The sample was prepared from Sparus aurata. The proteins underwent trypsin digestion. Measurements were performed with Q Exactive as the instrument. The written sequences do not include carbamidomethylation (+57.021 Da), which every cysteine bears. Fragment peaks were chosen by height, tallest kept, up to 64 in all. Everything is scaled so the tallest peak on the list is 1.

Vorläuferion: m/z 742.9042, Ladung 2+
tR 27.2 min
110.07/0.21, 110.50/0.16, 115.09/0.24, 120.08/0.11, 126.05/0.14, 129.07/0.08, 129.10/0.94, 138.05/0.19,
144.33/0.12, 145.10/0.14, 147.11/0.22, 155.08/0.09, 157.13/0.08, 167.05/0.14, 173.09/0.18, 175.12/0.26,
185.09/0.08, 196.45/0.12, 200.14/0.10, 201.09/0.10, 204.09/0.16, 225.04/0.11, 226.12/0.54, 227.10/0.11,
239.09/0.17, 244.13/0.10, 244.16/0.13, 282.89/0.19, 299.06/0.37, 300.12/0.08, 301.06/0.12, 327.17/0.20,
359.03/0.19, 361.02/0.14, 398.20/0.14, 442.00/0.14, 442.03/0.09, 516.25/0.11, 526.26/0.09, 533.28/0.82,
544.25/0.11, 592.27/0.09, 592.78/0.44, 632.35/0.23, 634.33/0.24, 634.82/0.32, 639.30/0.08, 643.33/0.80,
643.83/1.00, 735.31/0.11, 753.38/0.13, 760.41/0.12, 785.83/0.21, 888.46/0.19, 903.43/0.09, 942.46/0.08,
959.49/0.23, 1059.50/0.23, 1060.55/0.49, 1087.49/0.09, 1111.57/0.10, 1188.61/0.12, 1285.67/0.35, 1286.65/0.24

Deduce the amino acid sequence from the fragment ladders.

The precursor's neutral mass is 1483.794 Da, given m/z 742.9042 and charge 2+.

The y ions, taken from the C-terminus, build up from water plus a proton (19.018):
y1 175.12: +156.10 = R
y? 533.28: +358.16 = unidentified residues
y? 632.35: +99.07 = V
y? 760.41: +128.06 = Q
y? 888.46: +128.05 = Q
y? 959.49: +71.03 = A
y? 1060.55: +101.06 = T
y? 1188.61: +128.06 = Q
y? 1285.67: +97.06 = P
What remains between the final y ion and the whole peptide (MH+)? 199.13 = tentatively A + K, order unknown

Sequence with mass gaps: <gap 199.13>PQTAQQV<gap 358.16>R.

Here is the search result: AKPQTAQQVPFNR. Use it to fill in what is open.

AK accounts for the 199.13 gap (calc. 199.132).
PFN accounts for the 358.16 gap (calc. 358.164).
Its calculated mass is 1483.790 Da, and the precursor gives 1483.794.

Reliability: 98%
Fragment assignments: 120.08 Imm-F, 175.12 y1, 200.14 b2, 327.17 int. PQT, 398.20 int. PQTA, 516.25 y4-NH3, 526.26 int. PQTAQ, 533.28 y4, 632.35 y5, 634.33 y11-H2O++, 634.82 y11-NH3++, 643.33 y11++, 643.83 y11++ M+1, 760.41 y6, 888.46 y7, 959.49 y8, 1060.55 y9, 1188.61 y10, 1285.67 y11